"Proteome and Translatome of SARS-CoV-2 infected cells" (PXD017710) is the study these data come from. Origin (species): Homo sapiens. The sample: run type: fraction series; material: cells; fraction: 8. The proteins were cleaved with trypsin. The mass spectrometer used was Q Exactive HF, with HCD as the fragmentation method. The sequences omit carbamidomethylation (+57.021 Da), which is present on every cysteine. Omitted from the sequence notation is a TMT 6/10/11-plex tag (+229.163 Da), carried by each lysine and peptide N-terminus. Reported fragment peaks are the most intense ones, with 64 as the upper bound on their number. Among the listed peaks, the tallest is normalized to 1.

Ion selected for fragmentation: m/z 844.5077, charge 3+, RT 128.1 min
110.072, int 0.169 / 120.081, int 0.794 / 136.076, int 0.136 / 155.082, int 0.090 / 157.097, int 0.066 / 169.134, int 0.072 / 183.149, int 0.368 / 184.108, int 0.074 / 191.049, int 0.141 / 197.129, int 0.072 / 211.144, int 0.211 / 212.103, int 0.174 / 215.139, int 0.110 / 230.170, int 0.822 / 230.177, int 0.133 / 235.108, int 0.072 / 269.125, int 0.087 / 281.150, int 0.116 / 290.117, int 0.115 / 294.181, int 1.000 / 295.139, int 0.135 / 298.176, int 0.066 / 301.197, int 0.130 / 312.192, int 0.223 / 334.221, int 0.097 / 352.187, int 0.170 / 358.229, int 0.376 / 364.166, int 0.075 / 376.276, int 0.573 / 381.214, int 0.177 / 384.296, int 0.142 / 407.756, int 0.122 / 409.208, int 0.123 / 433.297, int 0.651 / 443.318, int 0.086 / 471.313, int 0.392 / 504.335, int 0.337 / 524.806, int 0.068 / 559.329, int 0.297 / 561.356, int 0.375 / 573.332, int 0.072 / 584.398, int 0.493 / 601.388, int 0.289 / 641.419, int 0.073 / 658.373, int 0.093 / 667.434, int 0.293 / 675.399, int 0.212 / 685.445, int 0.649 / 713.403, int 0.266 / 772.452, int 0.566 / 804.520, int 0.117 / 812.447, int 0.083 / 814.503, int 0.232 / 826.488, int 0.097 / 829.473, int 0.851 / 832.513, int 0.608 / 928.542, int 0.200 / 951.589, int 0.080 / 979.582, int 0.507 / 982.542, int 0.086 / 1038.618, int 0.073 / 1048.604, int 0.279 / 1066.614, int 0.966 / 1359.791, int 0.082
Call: QIITFFSPLTILVGPNGAGK
Estimated probability: 99%
Modified residues: only the fixed ones
Chemical formula: C114[13C]8H197N25[15N]2O30
Monoisotopic mass: 2530.4929 Da
Explained intensity: 80%
Measured neutral mass: 2530.501 Da
Residues the ladder does not order: P8-L12
Peak identities:
110.072, int 0.169 "?" / 120.081, int 0.794 "immonium F" / 136.076, int 0.136 "?" / 155.082, int 0.090 "internal-GP" / 157.097, int 0.066 "internal-VG" / 169.134, int 0.072 "?" / 183.149, int 0.368 "internal-PL-CO" / 184.108, int 0.074 "internal-PN-CO" / 191.049, int 0.141 "?" / 197.129, int 0.072 "internal-IT-H2O" / 211.144, int 0.211 "internal-PL" / 212.103, int 0.174 "internal-PN" / 215.139, int 0.110 "internal-IT" / 230.170, int 0.822 "cleaved tag" / 230.177, int 0.133 "?" / 235.108, int 0.072 "internal-FS" / 269.125, int 0.087 "internal-GPN" / 281.150, int 0.116 "?" / 290.117, int 0.115 "?" / 294.181, int 1.000 "internal-PLT-H2O" / 295.139, int 0.135 "?" / 298.176, int 0.066 "internal-SPL" / 301.197, int 0.130 "?" / 312.192, int 0.223 "internal-PLT" / 334.221, int 0.097 "?" / 352.187, int 0.170 "?" / 358.229, int 0.376 "b1" / 364.166, int 0.075 "?" / 376.276, int 0.573 "y1" / 381.214, int 0.177 "?" / 384.296, int 0.142 "?" / 407.756, int 0.122 "?" / 409.208, int 0.123 "?" / 433.297, int 0.651 "y2" / 443.318, int 0.086 "a2" / 471.313, int 0.392 "b2" / 504.335, int 0.337 "y3" / 524.806, int 0.068 "?" / 559.329, int 0.297 "?" / 561.356, int 0.375 "y4" / 573.332, int 0.072 "?" / 584.398, int 0.493 "b3" / 601.388, int 0.289 "?" / 641.419, int 0.073 "?" / 658.373, int 0.093 "y5-NH3" / 667.434, int 0.293 "b4-H2O" / 675.399, int 0.212 "y5" / 685.445, int 0.649 "b4" / 713.403, int 0.266 "?" / 772.452, int 0.566 "y6" / 804.520, int 0.117 "a5" / 812.447, int 0.083 "y7-NH3" / 814.503, int 0.232 "b5-H2O" / 826.488, int 0.097 "?" / 829.473, int 0.851 "y7" / 832.513, int 0.608 "b5" / 928.542, int 0.200 "y8" / 951.589, int 0.080 "a6" / 979.582, int 0.507 "b6" / 982.542, int 0.086 "?" / 1038.618, int 0.073 "a7" / 1048.604, int 0.279 "b7-H2O" / 1066.614, int 0.966 "b7" / 1359.791, int 0.082 "b10-H2O"